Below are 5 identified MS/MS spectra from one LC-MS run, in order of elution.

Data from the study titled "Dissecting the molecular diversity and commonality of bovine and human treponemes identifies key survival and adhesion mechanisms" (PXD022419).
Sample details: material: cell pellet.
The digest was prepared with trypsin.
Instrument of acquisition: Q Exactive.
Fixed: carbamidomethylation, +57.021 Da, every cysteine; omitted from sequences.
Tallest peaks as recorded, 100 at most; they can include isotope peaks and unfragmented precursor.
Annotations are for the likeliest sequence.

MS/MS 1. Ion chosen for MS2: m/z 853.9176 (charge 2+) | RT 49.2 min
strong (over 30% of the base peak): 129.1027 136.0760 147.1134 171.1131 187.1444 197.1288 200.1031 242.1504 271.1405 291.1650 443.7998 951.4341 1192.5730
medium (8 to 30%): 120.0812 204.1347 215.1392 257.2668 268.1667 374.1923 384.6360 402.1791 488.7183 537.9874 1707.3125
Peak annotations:
y(1) +K 147.1134
y(2) +G 204.1347
y(3) +S 291.1650
y(9) 951.4341
y(12) +GAI 1192.5730
b(2) +IG 171.1131
b(3) +A 242.1504
y(1)-H2O 129.1027
internal-GAA 200.1031
internal-GAAA 271.1405
Best match: IGAAAMGAISEDSELSGK
Confidence: 0.90

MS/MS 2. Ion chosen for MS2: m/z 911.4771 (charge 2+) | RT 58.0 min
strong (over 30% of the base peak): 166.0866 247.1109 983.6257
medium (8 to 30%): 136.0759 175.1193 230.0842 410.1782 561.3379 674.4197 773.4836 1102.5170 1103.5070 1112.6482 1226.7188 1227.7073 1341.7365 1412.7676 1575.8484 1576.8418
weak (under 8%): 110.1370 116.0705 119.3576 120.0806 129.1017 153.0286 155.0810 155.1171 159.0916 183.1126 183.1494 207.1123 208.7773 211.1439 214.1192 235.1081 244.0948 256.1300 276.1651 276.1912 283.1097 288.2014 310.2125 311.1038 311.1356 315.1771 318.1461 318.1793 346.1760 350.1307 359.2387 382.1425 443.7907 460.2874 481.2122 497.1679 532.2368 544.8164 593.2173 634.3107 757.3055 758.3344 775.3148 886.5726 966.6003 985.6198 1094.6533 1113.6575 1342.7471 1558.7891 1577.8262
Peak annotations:
y(1) +R 175.1193
y(2) +I 288.2014
y(3) +A 359.2387
y(4) +T 460.2874
y(5) +T 561.3379
y(6) +I 674.4197
y(7) +V 773.4836
y(8) +L 886.5726
y(8) 2+ 443.7907
y(9) +P 983.6257
y(10) +E 1112.6482
y(11) +N 1226.7188
y(12) +D 1341.7365
y(13) +A 1412.7676
y(14) +Y 1575.8484
b(2) +VM[+15.9949] 247.1109
b(3) +Y 410.1782
b(4) +A 481.2122
y(9)-NH3 966.6003
y(10)-H2O 1094.6533
y(14)-NH3 1558.7891
b(2)-CH4SO 183.1126
b(3)-CH4SO 346.1760
b(5)-CH4SO 532.2368
internal-PL-CO 183.1494
internal-YA-CO 207.1123
internal-PL 211.1439
internal-YA 235.1081
internal-NE 244.0948
internal-M[+15.9949]Y-CO 283.1097
internal-PLV 310.2125
internal-M[+15.9949]Y 311.1038
internal-M[+15.9949]YA 382.1425
internal-M[+15.9949]YAD 497.1679
imm(Y) 136.0759
y(10) isotope 1113.6575
y(12) isotope 1342.7471
y(14) isotope 1576.8418
Best match: VM[+15.9949]YADNEPLVITTAIR
Confidence: 0.99

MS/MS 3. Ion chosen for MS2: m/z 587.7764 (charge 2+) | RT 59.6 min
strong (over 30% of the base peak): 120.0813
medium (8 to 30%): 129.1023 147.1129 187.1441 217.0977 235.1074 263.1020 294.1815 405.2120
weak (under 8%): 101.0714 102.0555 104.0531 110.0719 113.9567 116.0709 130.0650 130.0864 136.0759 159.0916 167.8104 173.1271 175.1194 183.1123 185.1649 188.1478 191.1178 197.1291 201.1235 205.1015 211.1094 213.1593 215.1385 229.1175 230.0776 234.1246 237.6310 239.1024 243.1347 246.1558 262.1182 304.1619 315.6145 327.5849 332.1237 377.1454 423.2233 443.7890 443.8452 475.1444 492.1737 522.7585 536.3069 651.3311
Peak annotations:
y(1) +K 147.1129
y(2) +F 294.1815
y(3) +E 423.2233
y(4) +I 536.3069
y(5) +D 651.3311
b(2) +FD 263.1020
b(3) +N 377.1454
y(1)-H2O 129.1023
y(1)-NH3 130.0864
y(3)-H2O 405.2120
a(2) 235.1074
internal-DI-CO 201.1235
internal-IE-CO 215.1385
internal-DI 229.1175
internal-DN 230.0776
internal-NF-CO 234.1246
internal-IE 243.1347
internal-NF 262.1182
internal-DNFD 492.1737
imm(E) 102.0555
imm(F) 120.0813
Best match: FDNFDIEFK
Confidence: 0.99

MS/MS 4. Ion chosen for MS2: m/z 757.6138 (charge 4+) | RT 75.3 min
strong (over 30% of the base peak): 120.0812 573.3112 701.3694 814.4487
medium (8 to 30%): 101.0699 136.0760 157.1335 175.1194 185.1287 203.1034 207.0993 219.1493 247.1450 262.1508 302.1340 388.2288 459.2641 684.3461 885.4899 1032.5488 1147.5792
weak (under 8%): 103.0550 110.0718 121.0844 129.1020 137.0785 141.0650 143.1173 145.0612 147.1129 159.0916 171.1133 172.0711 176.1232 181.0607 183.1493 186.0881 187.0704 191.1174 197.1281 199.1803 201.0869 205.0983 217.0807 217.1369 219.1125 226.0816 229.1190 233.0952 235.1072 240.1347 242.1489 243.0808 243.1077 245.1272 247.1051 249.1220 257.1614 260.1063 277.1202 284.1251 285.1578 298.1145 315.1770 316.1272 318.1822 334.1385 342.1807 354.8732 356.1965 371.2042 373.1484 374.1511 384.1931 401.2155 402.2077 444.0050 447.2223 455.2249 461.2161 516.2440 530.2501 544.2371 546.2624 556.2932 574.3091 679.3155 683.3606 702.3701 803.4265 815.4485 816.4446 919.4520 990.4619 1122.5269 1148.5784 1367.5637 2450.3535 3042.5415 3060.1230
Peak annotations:
y(1) +R 175.1194
y(4) +GGV 388.2288
y(5) +A 459.2641
y(6) +N 573.3112
y(7) +Q 701.3694
y(8) +I 814.4487
y(9) +A 885.4899
y(10) +F 1032.5488
y(11) +D 1147.5792
b(2) +FV 247.1450
b(3) +A 318.1822
b(4) +E 447.2223
b(6) +TM 679.3155
y(2)-NH3 257.1614
y(4)-NH3 371.2042
y(6)-NH3 556.2932
y(7)-NH3 684.3461
b(9)-H2O 990.4619
a(2) 219.1493
internal-VA-CO 143.1173
internal-GS 145.0612
internal-AI-CO 157.1335
internal-VA 171.1133
internal-GN 172.0711
internal-AI 185.1287
internal-NA 186.0881
internal-FA-CO 191.1174
internal-AE 201.0869
internal-TM-CO 205.0983
internal-SE 217.0807
internal-FA 219.1125
internal-ID 229.1190
internal-TM 233.0952
internal-IQ 242.1489
internal-QN 243.1077
internal-MQ 260.1063
internal-AET-H2O 284.1251
internal-GNI 285.1578
internal-AET 302.1340
internal-GSGN 316.1272
internal-DFA 334.1385
internal-MQN 374.1511
imm(Q) 101.0699
imm(F) 120.0812
imm(F) isotope 121.0844
y(1) isotope 176.1232
y(6) isotope 574.3091
y(7) isotope 702.3701
y(8) isotope 815.4485
y(11) isotope 1148.5784
Best match: FVAETMLSEMQNAGSGNIDFAIQNAGGVR
Confidence: 0.90

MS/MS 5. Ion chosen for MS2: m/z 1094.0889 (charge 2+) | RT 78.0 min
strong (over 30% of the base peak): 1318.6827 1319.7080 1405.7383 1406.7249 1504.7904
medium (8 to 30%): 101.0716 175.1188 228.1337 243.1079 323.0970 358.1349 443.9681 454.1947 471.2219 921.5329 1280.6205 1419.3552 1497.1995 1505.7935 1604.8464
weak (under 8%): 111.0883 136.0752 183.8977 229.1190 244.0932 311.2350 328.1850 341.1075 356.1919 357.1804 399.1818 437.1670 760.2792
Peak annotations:
y(1) +R 175.1188
y(12) 1318.6827
y(13) +S 1405.7383
y(14) +V 1504.7904
b(2) +LN 228.1337
b(3) +Q 356.1919
b(4) +D 471.2219
b(4)-NH3 454.1947
internal-DL 229.1190
internal-NQ 243.1079
internal-QD 244.0932
internal-DLV 328.1850
internal-NQD 358.1349
imm(Q) 101.0716
y(14) isotope 1505.7935
Best match: LNQDLVVSPTAEEAFTALLR
Confidence: 0.90